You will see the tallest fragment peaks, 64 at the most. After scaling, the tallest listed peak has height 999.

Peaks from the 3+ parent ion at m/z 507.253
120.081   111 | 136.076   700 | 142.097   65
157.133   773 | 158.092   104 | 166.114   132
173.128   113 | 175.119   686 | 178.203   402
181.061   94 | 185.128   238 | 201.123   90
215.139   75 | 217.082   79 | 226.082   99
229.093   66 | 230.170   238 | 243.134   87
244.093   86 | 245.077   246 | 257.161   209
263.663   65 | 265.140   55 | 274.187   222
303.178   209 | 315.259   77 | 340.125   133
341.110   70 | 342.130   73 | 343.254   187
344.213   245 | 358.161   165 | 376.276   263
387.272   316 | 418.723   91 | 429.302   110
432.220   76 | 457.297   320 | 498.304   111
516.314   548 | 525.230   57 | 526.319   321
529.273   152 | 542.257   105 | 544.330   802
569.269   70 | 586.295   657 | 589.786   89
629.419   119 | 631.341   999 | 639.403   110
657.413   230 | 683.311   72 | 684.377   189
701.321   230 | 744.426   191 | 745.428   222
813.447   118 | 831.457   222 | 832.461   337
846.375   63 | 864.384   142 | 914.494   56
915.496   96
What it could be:
* ALENNM[Oxidation]SLDEIVR, probability 99%
PTMs: oxidation on M6
Matched intensity: 37%
Bonds covered: 9 of 12
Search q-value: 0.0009
Species: Mus musculus
Order taken from the database: A1-L2, E3-N5
Identified fragments:
m/z 175.119: y1 +R
m/z 274.187: y2 +V
m/z 387.272: y3 +I
m/z 516.314: y4 +E
m/z 631.341: y5 +D
m/z 744.426: y6 +L
m/z 831.457: y7 +S
m/z 185.128: b2 +AL
m/z 542.257: b5 +ENN
m/z 158.092: y1-NH3
m/z 257.161: y2-NH3
m/z 498.304: y4-H2O
m/z 813.447: y7-H2O
m/z 914.494: y8-CH4SO
m/z 525.230: b5-NH3
m/z 157.133: a2
m/z 358.161: int(LDE)

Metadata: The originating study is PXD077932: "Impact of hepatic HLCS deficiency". Biological source: Mus musculus. Experimental condition: run type: fraction series; material: liver; genotype: Hlcs floxed; time: 24 h fasted; tmt mix: eGFP-injected control and iCre-injected Hlcs liver knockout; fraction: 15. The sample was digested using trypsin. Mass spectrometer: Orbitrap Fusion Lumos. Fragmentation method: HCD.